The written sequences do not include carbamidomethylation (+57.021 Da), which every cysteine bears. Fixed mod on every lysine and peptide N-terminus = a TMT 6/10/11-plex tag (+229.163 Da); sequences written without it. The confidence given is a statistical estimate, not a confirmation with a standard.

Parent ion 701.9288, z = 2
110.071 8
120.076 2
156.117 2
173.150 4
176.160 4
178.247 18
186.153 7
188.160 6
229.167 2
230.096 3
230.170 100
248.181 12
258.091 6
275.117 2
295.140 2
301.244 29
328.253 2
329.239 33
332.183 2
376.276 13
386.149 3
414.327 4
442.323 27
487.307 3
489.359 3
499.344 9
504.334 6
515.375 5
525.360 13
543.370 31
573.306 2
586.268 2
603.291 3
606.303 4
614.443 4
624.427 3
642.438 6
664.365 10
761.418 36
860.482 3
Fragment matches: 230.096 -> int PC-CO | 230.170 -> whole tag | 258.091 -> int PC | 301.244 -> a1 | 329.239 -> b1 | 376.276 -> y1 | 386.149 -> int PCQ | 414.327 -> a2 | 442.323 -> b2 | 487.307 -> y2-NH3 | 504.334 -> y2 | 515.375 -> a3 | 525.360 -> b3-H2O | 543.370 -> b3 | 614.443 -> a4 | 624.427 -> b4-H2O | 642.438 -> b4 | 664.365 -> y3 | 761.418 -> y4 | 860.482 -> y5
Rank 1: VLTVPCQK (very strong, 99%)
Elemental formula: C57[13C]8H113N13[15N]2O16S; Monoisotopic mass: 1401.8420 Da; Mass error: +0.8 ppm; Share of listed intensity explained: 78%; Backbone bonds with an ion: 7 of 7; Protein match: Tyrosine-protein kinase SYK (SYK, P43405); Residues: 254-261; Organism: Homo sapiens

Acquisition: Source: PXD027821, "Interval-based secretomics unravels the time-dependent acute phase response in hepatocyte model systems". Source organism: Homo sapiens. The sample: material: secretome (cell culture supernatant). The protease used was trypsin. What were the spectra measured on? Q Exactive.